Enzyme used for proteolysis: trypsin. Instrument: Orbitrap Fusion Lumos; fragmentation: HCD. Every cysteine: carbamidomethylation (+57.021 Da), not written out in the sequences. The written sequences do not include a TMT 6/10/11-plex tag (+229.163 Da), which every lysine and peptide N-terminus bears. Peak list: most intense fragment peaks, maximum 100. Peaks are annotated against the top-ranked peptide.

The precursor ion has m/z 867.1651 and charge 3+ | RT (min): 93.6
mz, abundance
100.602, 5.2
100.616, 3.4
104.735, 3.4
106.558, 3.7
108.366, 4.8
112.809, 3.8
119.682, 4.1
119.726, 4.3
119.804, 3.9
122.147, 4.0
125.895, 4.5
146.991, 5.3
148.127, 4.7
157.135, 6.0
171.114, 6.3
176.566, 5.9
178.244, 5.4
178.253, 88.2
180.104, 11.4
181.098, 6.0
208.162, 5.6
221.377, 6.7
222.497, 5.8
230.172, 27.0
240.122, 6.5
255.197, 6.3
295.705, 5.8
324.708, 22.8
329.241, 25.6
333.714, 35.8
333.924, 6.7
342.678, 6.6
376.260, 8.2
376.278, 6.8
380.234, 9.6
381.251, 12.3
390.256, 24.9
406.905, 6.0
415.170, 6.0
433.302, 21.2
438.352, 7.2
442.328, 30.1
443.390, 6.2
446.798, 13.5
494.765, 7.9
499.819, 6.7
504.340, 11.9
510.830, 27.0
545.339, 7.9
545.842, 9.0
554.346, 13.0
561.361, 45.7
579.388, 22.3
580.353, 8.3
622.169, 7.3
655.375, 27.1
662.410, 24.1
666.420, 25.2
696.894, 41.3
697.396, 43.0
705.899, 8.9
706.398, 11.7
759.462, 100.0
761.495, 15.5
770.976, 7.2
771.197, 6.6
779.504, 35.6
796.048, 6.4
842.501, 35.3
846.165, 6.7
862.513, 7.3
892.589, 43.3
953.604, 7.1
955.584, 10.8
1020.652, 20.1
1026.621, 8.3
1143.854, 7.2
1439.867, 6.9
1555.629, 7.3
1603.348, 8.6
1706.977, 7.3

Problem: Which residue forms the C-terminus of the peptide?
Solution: It is lysine (K).

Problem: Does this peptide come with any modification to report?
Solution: Yes, record oxidation on M15.

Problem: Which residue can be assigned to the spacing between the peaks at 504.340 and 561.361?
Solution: Subtraction gives 57.021, which matches the residue mass of glycine (G) (57.021).

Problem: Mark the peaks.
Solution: 376.278 -> y1 | 433.302 -> y2 | 504.340 -> y3 | 561.361 -> y4 | 662.410 -> y5 | 759.462 -> y6 | 380.234 -> y6++ | 329.241 -> b1 | 442.328 -> b2 | 579.388 -> b3 | 666.420 -> b4 | 333.714 -> b4++ | 779.504 -> b5 | 390.256 -> b5++ | 892.589 -> b6 | 446.798 -> b6++ | 1020.652 -> b7 | 510.830 -> b7++ | 554.346 -> b8++ | 655.375 -> b10++ | 705.899 -> b11++ | 842.501 -> y7-CH4SO | 955.584 -> y8-CH4SO | 1026.621 -> y9-CH4SO | 324.708 -> b4-H2O++ | 761.495 -> b5-H2O | 381.251 -> b5-H2O++ | 545.339 -> b8-H2O++ | 696.894 -> b11-H2O++ | 171.114 -> internal VA | 230.172 -> cleaved tag | 545.842 -> b8-H2O++ M+1 | 697.396 -> b11-H2O++ M+1 | 706.398 -> b11++ M+1

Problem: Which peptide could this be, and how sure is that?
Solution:
#1 VIHSLLQSSDTVAIM[+15.9949]PTGAGK [confident]

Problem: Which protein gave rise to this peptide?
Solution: DNA helicase RecQ (Dhaf_2928, B8FYM8), residues 25 to 45.

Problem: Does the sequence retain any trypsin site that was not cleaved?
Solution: Missed cleavages: none.

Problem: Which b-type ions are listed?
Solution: b1, b2, b3, b4, b5, b6, b7, b8, b10 and b11.

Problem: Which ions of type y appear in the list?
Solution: y1, y2, y3, y4, y5 and y6.